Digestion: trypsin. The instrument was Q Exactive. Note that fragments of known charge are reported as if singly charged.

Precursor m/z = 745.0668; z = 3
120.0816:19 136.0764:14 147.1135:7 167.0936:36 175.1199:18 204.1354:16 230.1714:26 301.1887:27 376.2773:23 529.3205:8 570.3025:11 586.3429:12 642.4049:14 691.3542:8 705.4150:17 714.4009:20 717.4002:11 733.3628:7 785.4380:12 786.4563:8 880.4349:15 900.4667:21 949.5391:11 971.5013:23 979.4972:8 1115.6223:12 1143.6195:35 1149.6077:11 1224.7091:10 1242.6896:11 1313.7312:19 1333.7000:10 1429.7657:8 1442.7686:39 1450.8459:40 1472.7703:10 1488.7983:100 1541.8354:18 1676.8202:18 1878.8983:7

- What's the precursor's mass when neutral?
  The neutral mass is 2232.179 Da, from (m/z − 1.00728) × 3.

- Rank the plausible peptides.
  * (+229.16)-AAVDAGADAIGLVFYPNSPR, almost certain

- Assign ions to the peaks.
  120.0816: immonium F; 136.0764: immonium Y; 175.1199: y1; 230.1714: cleaved tag; 570.3025: y5; 586.3429: b4; 714.4009: b6; 733.3628: y6; 785.4380: b7; 880.4349: y7; 900.4667: b8; 971.5013: b9; 979.4972: y8; 1149.6077: y10

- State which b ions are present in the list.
  b4, b6, b7, b8 and b9.

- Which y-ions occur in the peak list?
  y1, y5, y6, y7, y8 and y10.

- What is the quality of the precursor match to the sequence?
  By calculation the m/z is 745.0653, which means an error of +2.0 ppm.

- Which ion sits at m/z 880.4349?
  The ion at m/z 880.4349 is y7, corresponding to the last 7 residues (FYPNSPR), charge 1+.